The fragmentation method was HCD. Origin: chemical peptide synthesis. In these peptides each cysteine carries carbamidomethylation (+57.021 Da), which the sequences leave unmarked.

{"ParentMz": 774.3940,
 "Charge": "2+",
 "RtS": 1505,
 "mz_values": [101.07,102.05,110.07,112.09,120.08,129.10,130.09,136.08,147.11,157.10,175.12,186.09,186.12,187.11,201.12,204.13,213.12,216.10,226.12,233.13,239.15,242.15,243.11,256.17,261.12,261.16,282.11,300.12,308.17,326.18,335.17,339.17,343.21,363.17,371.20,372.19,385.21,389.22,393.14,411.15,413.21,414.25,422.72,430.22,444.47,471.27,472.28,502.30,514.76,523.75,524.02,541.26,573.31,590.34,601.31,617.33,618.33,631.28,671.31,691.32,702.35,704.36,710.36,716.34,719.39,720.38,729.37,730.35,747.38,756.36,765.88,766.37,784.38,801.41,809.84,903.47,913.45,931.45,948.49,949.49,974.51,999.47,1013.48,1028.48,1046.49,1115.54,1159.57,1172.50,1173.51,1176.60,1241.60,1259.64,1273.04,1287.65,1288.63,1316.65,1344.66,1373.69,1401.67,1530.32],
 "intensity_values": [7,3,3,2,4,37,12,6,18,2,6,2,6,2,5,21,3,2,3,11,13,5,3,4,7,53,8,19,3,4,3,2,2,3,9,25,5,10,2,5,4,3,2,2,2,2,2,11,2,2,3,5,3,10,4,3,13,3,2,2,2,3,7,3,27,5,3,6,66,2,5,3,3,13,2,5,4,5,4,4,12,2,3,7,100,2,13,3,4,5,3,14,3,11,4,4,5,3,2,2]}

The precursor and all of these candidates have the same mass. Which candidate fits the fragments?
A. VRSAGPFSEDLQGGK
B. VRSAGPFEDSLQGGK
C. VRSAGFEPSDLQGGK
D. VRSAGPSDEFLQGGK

C, peptide VRSAGFEPSDLQGGK. Matched fragment ions of the b and y series: 17 for A, 17 for B, 22 for C and 15 for D.

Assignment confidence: 0.99
Marked peaks:
101.07  immonium Q
102.05  immonium E
112.09  immonium R-NH3
120.08  immonium F
129.10  y1-H2O
130.09  y1-NH3
147.11  y1
186.09  int. QG
186.12  y2-H2O
187.11  y2-NH3
204.13  y2
216.10  int. SAG
239.15  b2-NH3
242.15  int. LQ
243.11  int. QGG
256.17  b2
261.16  y3
282.11  int. PSD-H2O
300.12  int. PSD
326.18  b3-NH3
343.21  b3
363.17  int. SAGF
371.20  y4-H2O
372.19  y4-NH3
389.22  y4
414.25  b4
422.72  b8++
471.27  b5
502.30  y5
523.75  b10++
541.26  int. PSDLQ
590.34  a6
601.31  b6-NH3
617.33  y6
618.33  b6
704.36  y7
716.34  y14-NH3++
719.39  a7
729.37  b7-H2O
730.35  b7-NH3
747.38  b7
765.88  precursor-NH3++
784.38  y8-NH3
801.41  y8
903.47  a9
913.45  b9-H2O
931.45  b9
1028.48  b10-H2O
1046.49  b10
1159.57  b11
1259.64  a12
1287.65  b12
1344.66  b13
1401.67  b14